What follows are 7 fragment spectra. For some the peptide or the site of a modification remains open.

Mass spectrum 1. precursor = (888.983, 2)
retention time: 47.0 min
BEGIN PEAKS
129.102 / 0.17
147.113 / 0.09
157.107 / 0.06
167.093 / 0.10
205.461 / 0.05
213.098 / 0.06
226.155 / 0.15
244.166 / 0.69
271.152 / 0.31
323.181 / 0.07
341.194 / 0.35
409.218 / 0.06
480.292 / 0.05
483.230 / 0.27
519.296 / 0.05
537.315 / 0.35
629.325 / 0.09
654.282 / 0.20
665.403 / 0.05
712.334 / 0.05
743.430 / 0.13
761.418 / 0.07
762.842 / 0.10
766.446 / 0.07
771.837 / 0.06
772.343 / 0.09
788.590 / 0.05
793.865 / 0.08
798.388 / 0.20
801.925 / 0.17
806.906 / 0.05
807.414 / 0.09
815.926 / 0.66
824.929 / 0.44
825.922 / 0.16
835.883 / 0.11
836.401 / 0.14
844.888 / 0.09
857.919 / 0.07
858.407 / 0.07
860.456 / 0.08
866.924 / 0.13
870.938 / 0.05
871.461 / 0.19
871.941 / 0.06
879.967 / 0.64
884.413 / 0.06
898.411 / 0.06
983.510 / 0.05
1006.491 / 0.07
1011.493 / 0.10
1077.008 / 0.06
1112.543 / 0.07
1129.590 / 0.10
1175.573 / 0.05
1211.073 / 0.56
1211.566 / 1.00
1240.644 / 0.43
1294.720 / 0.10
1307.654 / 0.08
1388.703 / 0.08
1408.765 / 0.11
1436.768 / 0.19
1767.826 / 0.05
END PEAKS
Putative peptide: RNPDTQWITKPVH(cam)K (90%)
Modified residues: carbamidomethylation on H13 | Chemical formula: C79H125N25O22 | Explained intensity: 43%
Ion assignments: 129.102 y1-H2O | 147.113 y1 | 271.152 b2 | 323.181 y2-H2O | 341.194 y2 | 483.230 b4 | 537.315 y4 | 665.403 y5 | 712.334 b6 | 766.446 y6 | 801.925 y13-H2O++ | 806.906 b13-H2O++ | 807.414 b13-NH3++ | 815.926 b13++ | 879.967 p-H2O++ | 898.411 b7 | 983.510 a8 | 1011.493 b8 | 1112.543 b9 | 1240.644 b10 | 1294.720 y10 | 1408.765 a12 | 1436.768 b12

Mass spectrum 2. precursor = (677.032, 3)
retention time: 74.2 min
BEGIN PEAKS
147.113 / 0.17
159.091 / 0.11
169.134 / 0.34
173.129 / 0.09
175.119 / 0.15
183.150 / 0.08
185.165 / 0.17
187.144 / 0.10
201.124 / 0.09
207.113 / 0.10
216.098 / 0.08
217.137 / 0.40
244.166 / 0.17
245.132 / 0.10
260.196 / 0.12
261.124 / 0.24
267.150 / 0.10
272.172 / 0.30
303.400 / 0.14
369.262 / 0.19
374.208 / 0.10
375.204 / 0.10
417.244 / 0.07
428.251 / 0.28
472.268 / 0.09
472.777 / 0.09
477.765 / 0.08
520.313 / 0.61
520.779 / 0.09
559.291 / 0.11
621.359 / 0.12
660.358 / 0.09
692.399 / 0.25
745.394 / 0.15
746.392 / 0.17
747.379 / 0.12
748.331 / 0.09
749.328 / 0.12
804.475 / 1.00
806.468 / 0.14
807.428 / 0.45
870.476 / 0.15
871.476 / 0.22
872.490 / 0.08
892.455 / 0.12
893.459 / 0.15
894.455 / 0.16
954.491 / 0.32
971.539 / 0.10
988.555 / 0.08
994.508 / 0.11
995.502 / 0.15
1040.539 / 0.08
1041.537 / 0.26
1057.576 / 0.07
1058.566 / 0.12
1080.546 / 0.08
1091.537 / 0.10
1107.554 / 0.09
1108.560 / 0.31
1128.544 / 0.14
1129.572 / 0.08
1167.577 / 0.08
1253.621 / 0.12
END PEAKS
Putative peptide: VIRPLD(-h2o)QPSSFDATPYIK (85%)
Modified residues: dehydration on D6 | Chemical formula: C94H145N23O27 | Explained intensity: 44%
Ion assignments: 147.113 y1 | 185.165 a2 | 260.196 y2 | 261.124 int PY | 369.262 b3 | 374.208 int PYI | 520.313 y4 | 621.359 y5 | 692.399 y6 | 746.392 b14-H2O++ | 804.475 b7 | 807.428 y7 | 954.491 y8 | 971.539 b9-NH3 | 988.555 b9 | 1041.537 y9 | 1057.576 b10-H2O | 1058.566 b10-NH3 | 1128.544 y10

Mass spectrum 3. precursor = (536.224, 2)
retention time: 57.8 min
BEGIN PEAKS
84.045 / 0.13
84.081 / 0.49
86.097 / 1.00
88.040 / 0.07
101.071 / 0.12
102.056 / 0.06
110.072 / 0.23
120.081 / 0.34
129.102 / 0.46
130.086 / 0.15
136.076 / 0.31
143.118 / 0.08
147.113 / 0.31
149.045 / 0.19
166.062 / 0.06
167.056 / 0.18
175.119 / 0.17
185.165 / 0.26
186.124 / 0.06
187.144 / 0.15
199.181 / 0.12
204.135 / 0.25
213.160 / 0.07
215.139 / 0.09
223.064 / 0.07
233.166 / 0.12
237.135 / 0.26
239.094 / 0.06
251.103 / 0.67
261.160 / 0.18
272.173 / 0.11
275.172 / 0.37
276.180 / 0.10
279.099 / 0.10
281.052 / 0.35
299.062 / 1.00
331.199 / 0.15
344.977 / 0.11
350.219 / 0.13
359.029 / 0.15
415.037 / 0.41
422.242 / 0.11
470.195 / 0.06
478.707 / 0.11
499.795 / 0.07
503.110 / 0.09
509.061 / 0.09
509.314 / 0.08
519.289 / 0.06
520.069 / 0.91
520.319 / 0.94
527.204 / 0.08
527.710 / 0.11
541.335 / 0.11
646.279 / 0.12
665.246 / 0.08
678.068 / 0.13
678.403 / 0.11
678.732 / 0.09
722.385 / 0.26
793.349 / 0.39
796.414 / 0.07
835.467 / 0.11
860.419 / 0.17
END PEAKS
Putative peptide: DYFEQYGK + a sodium ion in place of a proton (+21.982 Da) (site open) (75%)
Ion assignments: 84.045 immonium Q-NH3 | 84.081 immonium K-NH3 | 88.040 a1 | 101.071 immonium Q | 120.081 immonium F | 129.102 y1-H2O | 130.086 y1-NH3 | 136.076 immonium Y | 147.113 y1 | 186.124 y2-H2O | 204.135 y2 | 251.103 a2 | 279.099 b2 | 470.195 y7-NH3++ | 478.707 y7++ | 527.710 p-NH3++ | 646.279 y5 | 793.349 y6

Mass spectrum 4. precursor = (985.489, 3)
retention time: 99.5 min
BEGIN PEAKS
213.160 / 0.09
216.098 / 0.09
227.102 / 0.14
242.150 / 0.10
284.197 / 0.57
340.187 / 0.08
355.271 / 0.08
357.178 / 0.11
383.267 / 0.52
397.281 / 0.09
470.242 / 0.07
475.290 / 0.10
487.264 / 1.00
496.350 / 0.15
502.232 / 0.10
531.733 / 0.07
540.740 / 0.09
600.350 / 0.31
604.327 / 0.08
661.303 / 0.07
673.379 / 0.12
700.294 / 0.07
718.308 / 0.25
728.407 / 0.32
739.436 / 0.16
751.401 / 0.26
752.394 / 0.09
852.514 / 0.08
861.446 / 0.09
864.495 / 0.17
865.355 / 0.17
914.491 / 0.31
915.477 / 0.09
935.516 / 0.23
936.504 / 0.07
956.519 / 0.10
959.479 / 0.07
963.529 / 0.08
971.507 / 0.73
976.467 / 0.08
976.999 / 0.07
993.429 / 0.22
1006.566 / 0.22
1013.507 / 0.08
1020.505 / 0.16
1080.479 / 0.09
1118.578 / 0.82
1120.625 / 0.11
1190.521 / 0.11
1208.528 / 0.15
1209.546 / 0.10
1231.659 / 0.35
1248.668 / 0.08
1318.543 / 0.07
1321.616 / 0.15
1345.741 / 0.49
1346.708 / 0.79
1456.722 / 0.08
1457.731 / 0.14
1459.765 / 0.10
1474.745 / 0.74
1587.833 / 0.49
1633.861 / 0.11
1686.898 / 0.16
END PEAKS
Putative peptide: (cam)-SPLM(ox)SEFQSQISSNPELAAIFESIQK (55%) / SPLM(ox)SE(cam)FQSQISSNPELAAIFESIQK (5%)
The peaks do not settle the modification site.
Ion assignments, taking the likeliest candidate: 340.187 int PEL | 475.290 y4 | 502.232 b4 | 604.327 y5 | 673.379 y12++ | 700.294 b6-H2O | 718.308 b6 | 751.401 y6 | 864.495 y7 | 935.516 y8 | 993.429 b8 | 1006.566 y9 | 1080.479 b9 | 1190.521 b10-H2O | 1208.528 b10 | 1231.659 y11-NH3 | 1248.668 y11 | 1321.616 b11 | 1345.741 y12 | 1459.765 y13 | 1633.861 y15

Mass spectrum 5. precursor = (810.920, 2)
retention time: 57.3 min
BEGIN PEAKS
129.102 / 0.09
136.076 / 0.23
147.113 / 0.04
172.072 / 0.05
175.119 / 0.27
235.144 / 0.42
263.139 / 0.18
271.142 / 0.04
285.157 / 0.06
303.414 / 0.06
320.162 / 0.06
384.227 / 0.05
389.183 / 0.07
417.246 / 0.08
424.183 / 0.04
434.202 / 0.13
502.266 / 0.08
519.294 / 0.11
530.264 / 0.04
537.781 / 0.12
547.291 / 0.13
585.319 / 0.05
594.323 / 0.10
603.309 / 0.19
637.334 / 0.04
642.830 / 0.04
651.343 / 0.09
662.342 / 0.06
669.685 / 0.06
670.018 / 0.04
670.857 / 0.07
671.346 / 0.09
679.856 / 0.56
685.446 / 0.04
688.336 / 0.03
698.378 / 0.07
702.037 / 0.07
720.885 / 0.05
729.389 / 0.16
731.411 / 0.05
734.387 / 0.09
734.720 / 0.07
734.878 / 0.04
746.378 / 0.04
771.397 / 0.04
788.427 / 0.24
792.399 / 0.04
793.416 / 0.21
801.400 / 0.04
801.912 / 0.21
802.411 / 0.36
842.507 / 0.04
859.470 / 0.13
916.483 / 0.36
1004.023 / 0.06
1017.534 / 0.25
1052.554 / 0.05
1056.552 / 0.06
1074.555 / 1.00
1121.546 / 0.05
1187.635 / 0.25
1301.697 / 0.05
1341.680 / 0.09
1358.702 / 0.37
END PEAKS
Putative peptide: YVGNLGTGAGKGELER (99%)
Modified residues: none | Chemical formula: C69H113N21O24 | Explained intensity: 80%
Ion assignments: 136.076 immonium Y | 172.072 int GN | 175.119 y1 | 235.144 a2 | 263.139 b2 | 271.142 int VGN | 285.157 int GNL | 320.162 b3 | 384.227 int VGNL | 417.246 y3 | 434.202 b4 | 519.294 a5 | 530.264 b5-NH3 | 537.781 y11++ | 547.291 b5 | 585.319 y12-H2O++ | 594.323 y12++ | 603.309 y5 | 642.830 y13-NH3++ | 651.343 y13++ | 671.346 y14-NH3++ | 679.856 y14++ | 688.336 b7-NH3 | 729.389 y15++ | 731.411 y6 | 771.397 y7-NH3 | 788.427 y7 | 801.912 p-H2O++ | 802.411 p-NH3++ | 859.470 y8 | 916.483 y9 | 1017.534 y10 | 1056.552 y11-H2O | 1074.555 y11 | 1187.635 y12 | 1341.680 y14-NH3 | 1358.702 y14

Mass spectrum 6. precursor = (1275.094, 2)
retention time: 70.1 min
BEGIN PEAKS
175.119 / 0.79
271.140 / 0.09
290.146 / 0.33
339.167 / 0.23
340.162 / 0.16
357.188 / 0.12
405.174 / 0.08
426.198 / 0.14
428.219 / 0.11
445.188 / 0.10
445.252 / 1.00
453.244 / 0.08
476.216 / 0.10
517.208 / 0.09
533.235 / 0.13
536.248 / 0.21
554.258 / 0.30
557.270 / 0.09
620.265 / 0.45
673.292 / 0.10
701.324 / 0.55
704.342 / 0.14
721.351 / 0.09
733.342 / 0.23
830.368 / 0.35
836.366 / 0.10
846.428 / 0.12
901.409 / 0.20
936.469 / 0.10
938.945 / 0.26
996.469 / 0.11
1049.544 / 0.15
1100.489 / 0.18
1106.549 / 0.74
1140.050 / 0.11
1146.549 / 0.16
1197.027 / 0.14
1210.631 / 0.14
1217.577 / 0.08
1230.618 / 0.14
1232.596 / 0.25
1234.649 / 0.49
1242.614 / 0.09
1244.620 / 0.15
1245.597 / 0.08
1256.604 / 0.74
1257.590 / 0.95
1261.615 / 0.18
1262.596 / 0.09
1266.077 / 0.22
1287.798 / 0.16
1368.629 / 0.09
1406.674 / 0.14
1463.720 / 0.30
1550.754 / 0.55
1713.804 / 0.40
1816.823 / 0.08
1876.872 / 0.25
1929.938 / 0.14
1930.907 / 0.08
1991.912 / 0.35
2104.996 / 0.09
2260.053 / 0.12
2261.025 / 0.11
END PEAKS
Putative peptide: GVNC(pam)IDYYSGGDKPYLISGADDR (90%)
Modified residues: propionamide on C4 | Chemical formula: C110H165N29O39S | Explained intensity: 48%
Ion assignments: 175.119 y1 | 271.140 b3 | 290.146 y2 | 405.174 y3 | 445.188 b4 | 476.216 y4 | 517.208 int NC(pam)ID | 533.235 y5 | 620.265 y6 | 673.292 b6 | 733.342 y7 | 836.366 b7 | 846.428 y8 | 938.945 y17++ | 996.469 y18++ | 1106.549 y10 | 1197.027 y21++ | 1234.649 y11 | 1266.077 p-H2O++ | 1406.674 y13 | 1463.720 y14 | 1550.754 y15 | 1713.804 y16 | 1816.823 b16 | 1876.872 y17 | 1929.938 b17 | 1991.912 y18 | 2104.996 y19 | 2260.053 b21 | 2261.025 y20-H2O

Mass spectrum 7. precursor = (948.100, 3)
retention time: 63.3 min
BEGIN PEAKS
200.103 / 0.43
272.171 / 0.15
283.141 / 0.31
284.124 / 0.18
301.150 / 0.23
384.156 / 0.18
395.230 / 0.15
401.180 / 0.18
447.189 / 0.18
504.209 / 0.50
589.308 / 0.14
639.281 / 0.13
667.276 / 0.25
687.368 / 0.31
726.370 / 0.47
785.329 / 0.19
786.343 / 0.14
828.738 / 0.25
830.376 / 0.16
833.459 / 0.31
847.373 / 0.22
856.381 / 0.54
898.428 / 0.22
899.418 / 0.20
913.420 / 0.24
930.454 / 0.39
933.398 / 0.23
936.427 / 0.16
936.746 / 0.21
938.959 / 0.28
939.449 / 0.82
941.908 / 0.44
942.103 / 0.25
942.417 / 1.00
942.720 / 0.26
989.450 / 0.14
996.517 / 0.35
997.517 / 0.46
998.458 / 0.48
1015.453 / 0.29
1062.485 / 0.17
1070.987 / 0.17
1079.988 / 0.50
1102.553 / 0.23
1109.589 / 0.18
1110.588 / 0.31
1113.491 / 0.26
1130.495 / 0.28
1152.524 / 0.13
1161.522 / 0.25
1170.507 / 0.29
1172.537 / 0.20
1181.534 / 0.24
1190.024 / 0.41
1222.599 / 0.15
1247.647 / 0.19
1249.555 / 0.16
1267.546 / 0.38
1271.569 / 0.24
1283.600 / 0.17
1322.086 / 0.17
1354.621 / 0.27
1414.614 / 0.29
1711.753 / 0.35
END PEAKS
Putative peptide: QATYGYYLGNPAEFHDSSDHH(cam)TFK (35%)
Ion assignments: 200.103 b2 | 283.141 b3-H2O | 284.124 b3-NH3 | 301.150 b3 | 384.156 int YGY | 395.230 y3 | 447.189 b4-NH3 | 504.209 b5-NH3 | 589.308 y4 | 667.276 b6-NH3 | 726.370 y5 | 847.373 b7 | 856.381 y14++ | 933.398 y16-NH3++ | 941.908 y16++ | 942.103 p-H2O+++ | 942.417 p-NH3+++ | 989.450 y17-H2O++ | 998.458 y17++ | 1015.453 y8 | 1070.987 y18-H2O++ | 1079.988 y18++ | 1113.491 b10-H2O | 1130.495 y9 | 1152.524 y19-H2O++ | 1161.522 y19++ | 1181.534 y20-NH3++ | 1190.024 y20++ | 1249.555 y10-H2O | 1267.546 y10 | 1271.569 y21++ | 1322.086 y22++ | 1414.614 y11 | 1711.753 y14

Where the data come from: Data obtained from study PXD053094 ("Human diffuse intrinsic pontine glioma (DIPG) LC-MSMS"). The analysed material came from Homo sapiens. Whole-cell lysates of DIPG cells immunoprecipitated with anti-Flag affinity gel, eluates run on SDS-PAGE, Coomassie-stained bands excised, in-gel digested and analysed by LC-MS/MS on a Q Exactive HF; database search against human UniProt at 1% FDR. Sample conditions: material: anti-Flag immunoprecipitate from whole-cell lysate; extract: Flag affinity pull-down, SDS-PAGE gel bands. The peptides come from proteins digested with trypsin. MS instrument: Q Exactive HF | fragmentation: HCD.